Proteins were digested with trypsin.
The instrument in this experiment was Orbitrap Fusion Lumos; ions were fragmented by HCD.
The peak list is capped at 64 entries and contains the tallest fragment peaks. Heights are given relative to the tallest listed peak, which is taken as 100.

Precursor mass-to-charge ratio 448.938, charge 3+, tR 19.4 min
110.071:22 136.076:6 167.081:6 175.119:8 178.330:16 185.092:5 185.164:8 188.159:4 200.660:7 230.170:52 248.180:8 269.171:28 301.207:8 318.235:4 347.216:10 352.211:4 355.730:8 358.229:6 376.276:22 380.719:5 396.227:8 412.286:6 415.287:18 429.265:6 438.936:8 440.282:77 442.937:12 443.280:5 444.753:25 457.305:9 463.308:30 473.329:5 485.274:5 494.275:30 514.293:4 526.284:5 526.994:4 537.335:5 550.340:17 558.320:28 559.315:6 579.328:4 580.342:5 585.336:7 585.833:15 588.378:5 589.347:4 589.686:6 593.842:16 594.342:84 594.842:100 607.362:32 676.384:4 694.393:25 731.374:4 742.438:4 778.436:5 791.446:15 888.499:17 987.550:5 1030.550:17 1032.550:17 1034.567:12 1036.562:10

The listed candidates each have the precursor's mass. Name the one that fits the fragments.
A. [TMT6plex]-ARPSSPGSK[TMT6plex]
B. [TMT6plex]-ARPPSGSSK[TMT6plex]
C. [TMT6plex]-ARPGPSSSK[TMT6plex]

Candidate B: [TMT6plex]-ARPPSGSSK[TMT6plex].

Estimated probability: 0.99
Explained peaks: 440.282 is b2-NH3, 230.170 is cleaved tag, 607.362 is y4, 463.308 is y2, 269.171 is b3-NH3²⁺, 694.393 is y5, 444.753 is y7²⁺, 376.276 is y1, 550.340 is y3, 888.499 is y7, 791.446 is y6, 442.937 is p-H2O³⁺, 457.305 is b2, 396.227 is y6²⁺, 301.207 is b1, 778.436 is b6-NH3, 485.274 is b8²⁺, 537.335 is b3-NH3, 589.347 is y4-H2O, 676.384 is y5-H2O, 514.293 is y8-NH3²⁺